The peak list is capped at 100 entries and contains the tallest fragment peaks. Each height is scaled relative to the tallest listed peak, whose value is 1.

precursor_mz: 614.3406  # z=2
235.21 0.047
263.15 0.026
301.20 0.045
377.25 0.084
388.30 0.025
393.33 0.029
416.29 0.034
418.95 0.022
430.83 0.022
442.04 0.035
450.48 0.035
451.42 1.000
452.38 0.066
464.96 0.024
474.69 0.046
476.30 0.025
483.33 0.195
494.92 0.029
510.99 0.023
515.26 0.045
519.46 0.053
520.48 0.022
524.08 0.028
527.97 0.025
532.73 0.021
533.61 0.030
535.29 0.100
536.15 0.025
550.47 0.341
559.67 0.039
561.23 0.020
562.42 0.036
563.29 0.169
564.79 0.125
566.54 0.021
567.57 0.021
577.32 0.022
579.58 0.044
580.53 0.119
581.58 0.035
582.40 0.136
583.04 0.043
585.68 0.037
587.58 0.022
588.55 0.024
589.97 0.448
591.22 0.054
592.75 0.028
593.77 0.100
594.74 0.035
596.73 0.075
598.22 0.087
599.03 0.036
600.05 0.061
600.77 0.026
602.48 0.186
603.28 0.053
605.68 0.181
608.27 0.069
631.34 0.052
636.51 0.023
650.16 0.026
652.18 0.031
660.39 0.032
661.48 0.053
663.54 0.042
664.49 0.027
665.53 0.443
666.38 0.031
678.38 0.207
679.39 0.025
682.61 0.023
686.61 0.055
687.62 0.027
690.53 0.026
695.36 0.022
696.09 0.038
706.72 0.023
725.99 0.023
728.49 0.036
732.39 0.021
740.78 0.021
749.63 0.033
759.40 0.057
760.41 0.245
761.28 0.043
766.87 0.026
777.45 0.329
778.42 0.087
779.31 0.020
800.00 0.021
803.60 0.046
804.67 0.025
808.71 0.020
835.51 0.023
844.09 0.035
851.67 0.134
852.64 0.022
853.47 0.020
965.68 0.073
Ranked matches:
1. VYNWDVK[TMTpro] (99%)
Modifications: a TMTpro tag on K7 | Chemical formula: C52[13C]7H87N11[15N]2O15 | Monoisotopic mass: 1226.6620 Da | Error: +3.8 ppm | Explained intensity: 53% | Species: Homo sapiens | Precursor neutral mass: 1226.667 Da | Order not shown by the fragments: none
What each peak is: y1 at 451.42; y3 at 665.53; y2 at 550.47; b6 at 777.45; b6-NH3 at 760.41; b5 at 678.38; y5²⁺ at 483.33; precursor-H2O²⁺ at 605.68; b4 at 563.29; y4 at 851.67; y6²⁺ at 564.79; b6+i at 778.42; b3 at 377.25; y5 at 965.68; y1+i at 452.38; b6-H2O at 759.40; a2 at 235.21; b6-NH3+i at 761.28; b5-H2O at 660.39; y3+i at 666.38; b2 at 263.15; b5+i at 679.39; y4+i at 852.64

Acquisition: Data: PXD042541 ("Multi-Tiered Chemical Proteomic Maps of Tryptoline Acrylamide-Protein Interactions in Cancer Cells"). Species: Homo sapiens. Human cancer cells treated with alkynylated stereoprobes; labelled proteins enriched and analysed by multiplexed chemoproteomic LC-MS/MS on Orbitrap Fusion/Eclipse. Sample details: strain: Ramos; material: cells. Proteins were subjected to digestion with trypsin. The fragmentation method was CID. Low-resolution MS/MS; allow 0.5 m/z on fragment masses.